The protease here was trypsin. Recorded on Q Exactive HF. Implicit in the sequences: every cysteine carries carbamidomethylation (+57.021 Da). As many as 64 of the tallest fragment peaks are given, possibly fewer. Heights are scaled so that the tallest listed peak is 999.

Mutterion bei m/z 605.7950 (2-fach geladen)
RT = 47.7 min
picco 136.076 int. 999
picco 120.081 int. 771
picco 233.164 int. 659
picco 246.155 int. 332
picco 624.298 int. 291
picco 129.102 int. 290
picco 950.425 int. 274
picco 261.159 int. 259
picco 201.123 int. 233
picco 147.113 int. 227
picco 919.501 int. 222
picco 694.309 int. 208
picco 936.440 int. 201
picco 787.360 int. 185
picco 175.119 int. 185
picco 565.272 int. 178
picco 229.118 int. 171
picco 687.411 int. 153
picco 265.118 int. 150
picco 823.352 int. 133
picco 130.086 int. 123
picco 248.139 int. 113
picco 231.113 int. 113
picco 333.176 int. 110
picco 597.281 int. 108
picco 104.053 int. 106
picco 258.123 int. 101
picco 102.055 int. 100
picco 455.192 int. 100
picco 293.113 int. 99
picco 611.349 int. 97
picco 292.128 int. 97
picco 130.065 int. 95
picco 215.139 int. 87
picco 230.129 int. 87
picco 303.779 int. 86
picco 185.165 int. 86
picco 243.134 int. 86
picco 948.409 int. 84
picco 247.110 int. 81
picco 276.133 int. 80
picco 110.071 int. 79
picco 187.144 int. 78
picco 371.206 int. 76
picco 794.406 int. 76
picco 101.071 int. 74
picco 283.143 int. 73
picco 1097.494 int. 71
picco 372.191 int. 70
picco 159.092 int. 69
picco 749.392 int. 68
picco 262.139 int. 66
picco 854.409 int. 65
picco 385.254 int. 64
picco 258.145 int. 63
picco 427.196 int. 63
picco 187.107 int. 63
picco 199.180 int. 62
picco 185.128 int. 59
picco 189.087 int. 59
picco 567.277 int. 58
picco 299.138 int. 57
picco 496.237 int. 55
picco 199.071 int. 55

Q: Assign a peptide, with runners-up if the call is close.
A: LFYYGAYADK
Match confidence: 0.99

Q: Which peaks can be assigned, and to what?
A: 147.113 -> y1+ | 262.139 -> y2+ | 333.176 -> y3+ | 496.237 -> y4+ | 567.277 -> y5+ | 624.298 -> y6+ | 787.360 -> y7+ | 950.425 -> y8+ | 1097.494 -> y9+ | 261.159 -> b2+ | 129.102 -> y1-H2O+ | 130.086 -> y1-NH3+ | 233.164 -> a2+ | 597.281 -> precursor-NH3++ | 292.128 -> int(YGA) | 455.192 -> int(YYGA) | 120.081 -> immonium F | 136.076 -> immonium Y